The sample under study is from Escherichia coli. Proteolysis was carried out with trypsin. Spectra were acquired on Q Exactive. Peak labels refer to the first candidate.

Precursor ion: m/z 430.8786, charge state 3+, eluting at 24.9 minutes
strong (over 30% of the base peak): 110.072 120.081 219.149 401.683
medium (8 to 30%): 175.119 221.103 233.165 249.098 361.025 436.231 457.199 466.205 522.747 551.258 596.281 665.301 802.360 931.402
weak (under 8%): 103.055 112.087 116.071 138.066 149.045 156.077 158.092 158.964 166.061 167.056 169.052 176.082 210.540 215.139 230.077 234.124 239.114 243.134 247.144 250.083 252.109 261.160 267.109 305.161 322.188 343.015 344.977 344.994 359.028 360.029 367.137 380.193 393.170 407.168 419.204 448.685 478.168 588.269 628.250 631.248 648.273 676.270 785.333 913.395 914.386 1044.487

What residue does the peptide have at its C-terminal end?
R, that is, arginine.

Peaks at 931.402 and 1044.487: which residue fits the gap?
Here the gap is 113.085, a match for leucine or isoleucine (L/I) with its residue mass of 113.084.

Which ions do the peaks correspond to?
175.119: y1
322.188: y2
436.231: y3
551.258: y4
665.301: y5
802.360: y6
401.683: y6²⁺
931.402: y7
466.205: y7²⁺
1044.487: y8
522.747: y8²⁺
596.281: y9²⁺
247.144: b2
158.092: y1-NH3
305.161: y2-NH3
419.204: y3-NH3
648.273: y5-NH3
785.333: y6-NH3
393.170: y6-NH3²⁺
913.395: y7-H2O
457.199: y7-H2O²⁺
219.149: a2
215.139: internal-IE-CO
230.077: internal-ND
233.165: internal-FI-CO
239.114: internal-EH-CO
243.134: internal-IE
249.098: internal-EH-H2O
252.109: internal-HN
261.160: internal-FI
267.109: internal-EH
367.137: internal-HND
380.193: internal-IEH
110.072: Imm-H
112.087: Imm-R-NH3
120.081: Imm-F

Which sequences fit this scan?
VFIEHNDNFR (99%)

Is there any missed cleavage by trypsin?
Missed sites: 0.

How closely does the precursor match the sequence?
The theoretical value, m/z 430.8790, yields a relative error of -1.0 ppm.

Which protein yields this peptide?
Sulfite reductase [NADPH] flavoprotein alpha-component (cysJ, Q8X7U1), residues 437 to 446.